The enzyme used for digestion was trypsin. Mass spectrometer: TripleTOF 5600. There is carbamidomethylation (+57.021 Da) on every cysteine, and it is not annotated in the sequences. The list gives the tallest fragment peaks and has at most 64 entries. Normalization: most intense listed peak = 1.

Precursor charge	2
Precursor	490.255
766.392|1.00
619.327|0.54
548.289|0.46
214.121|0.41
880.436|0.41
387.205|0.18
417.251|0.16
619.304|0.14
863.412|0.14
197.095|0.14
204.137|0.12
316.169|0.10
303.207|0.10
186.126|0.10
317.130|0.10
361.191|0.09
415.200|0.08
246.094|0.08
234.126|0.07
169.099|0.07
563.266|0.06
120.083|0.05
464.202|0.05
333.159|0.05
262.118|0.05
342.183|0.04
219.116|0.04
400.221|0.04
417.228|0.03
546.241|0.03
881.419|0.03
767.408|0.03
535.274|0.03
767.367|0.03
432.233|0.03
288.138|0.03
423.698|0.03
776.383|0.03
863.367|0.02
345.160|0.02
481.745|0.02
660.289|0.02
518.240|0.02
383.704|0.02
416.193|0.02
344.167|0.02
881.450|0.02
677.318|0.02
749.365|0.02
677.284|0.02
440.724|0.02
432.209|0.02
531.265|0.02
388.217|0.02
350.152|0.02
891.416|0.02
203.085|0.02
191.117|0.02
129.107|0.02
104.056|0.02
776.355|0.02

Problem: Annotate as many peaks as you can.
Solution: 204.137 [y2] | 303.207 [y3] | 417.251 [y4] | 548.289 [y5] | 619.327 [y6] | 766.392 [y7] | 383.704 [y7²⁺] | 880.436 [y8] | 440.724 [y8²⁺] | 214.121 [b2] | 361.191 [b3] | 432.233 [b4] | 563.266 [b5] | 677.318 [b6] | 776.383 [b7] | 400.221 [y4-NH3] | 531.265 [y5-NH3] | 749.365 [y7-NH3] | 863.412 [y8-NH3] | 432.209 [y8-NH3²⁺] | 197.095 [b2-NH3] | 344.167 [b3-NH3] | 415.200 [b4-NH3] | 546.241 [b5-NH3] | 660.289 [b6-NH3] | 186.126 [a2] | 535.274 [a5] | 481.745 [precursor-NH3²⁺] | 203.085 [int(AM)] | 219.116 [int(FA)] | 246.094 [int(MN)] | 317.130 [int(AMN)] | 333.159 [int(NFA)] | 345.160 [int(MNV)] | 464.202 [int(NFAM)] | 104.056 [M immonium] | 120.083 [F immonium]

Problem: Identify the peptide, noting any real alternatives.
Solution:
1) VNFAMNVGK, 0.99

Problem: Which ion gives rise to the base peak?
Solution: For m/z 766.392, the assignment is y7: the last 7 residues (FAMNVGK), charge 1+.

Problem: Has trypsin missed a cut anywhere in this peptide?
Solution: Missed sites: 0.

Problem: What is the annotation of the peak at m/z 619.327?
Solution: m/z 619.327 is assigned as y6, that is, the last 6 residues (AMNVGK), charge 1+.

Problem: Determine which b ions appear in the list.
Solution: b2, b3, b4, b5, b6 and b7.